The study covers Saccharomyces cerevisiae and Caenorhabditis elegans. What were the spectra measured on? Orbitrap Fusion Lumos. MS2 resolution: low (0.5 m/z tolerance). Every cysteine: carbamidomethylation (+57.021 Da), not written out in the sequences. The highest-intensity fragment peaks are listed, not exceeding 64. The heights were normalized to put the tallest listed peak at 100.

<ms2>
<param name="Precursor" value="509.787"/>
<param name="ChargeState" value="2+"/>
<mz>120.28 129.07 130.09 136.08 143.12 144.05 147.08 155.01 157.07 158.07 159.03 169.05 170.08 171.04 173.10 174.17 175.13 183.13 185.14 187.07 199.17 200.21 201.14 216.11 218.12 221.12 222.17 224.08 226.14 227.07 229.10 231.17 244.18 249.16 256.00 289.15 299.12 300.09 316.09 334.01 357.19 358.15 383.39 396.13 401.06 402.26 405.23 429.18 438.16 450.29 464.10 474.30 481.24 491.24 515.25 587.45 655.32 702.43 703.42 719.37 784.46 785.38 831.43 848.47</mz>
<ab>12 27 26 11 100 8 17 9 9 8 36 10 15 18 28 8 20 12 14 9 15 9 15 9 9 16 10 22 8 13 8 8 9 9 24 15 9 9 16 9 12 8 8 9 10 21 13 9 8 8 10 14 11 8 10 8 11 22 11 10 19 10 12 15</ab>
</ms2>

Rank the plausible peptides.
GIEGM[Oxidation]ILAAK (secure)

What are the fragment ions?
y1-H2O	129.07
a2	143.12
y1	147.08
b2	171.04
y2-NH3	201.14
y2	218.12
y3	289.15
b3	300.09
b4	357.19
y4	402.26
y9²⁺	481.24
y5	515.25
y7	719.37
y8-NH3	831.43
y8	848.47

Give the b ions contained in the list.
b2, b3 and b4.